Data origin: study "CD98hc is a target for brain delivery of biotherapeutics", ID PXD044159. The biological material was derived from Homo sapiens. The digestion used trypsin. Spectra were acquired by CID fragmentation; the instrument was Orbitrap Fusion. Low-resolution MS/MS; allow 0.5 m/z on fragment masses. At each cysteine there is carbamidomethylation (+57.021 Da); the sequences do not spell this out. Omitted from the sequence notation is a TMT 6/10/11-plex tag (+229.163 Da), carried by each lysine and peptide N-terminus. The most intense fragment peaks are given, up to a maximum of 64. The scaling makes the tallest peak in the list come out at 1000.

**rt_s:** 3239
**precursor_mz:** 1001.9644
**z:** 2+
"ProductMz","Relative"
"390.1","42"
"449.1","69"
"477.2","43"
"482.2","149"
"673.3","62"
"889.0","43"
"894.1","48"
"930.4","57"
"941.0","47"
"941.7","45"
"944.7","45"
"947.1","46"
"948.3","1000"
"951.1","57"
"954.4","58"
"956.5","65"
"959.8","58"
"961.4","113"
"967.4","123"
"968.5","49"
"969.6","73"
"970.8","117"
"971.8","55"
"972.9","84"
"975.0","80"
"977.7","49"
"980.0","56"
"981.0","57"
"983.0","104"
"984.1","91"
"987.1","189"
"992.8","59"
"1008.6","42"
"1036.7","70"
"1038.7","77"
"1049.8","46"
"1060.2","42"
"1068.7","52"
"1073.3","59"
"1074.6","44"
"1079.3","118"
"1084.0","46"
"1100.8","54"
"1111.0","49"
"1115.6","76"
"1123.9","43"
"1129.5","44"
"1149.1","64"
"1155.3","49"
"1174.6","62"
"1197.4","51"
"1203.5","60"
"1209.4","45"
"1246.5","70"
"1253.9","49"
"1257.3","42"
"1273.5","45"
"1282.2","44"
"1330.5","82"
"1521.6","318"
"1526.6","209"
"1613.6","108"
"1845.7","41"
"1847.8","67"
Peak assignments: y4 482.2, y9 1073.3, y11 +SL 1273.5, y12 +G 1330.5, y14 +PV 1526.6, y15 +S 1613.6, b1 +C 390.1, b2 +S 477.2, b4 +PV 673.3, b7 +GSL 930.4, b10 +STQ 1246.5, b12 +CD 1521.6, a2 449.1
First choice: CSPVGSLSTQCDSYGR (0.85)
Chemical formula: C78[13C]4H132N23[15N]O30S2; Theoretical neutral mass: 2001.9087 Da; Precursor mass error: +2.8 ppm; Matched intensity: 24%; From protein: Laminin subunit gamma-1 (LAMC1, P11047); Precursor neutral mass: 2001.914 Da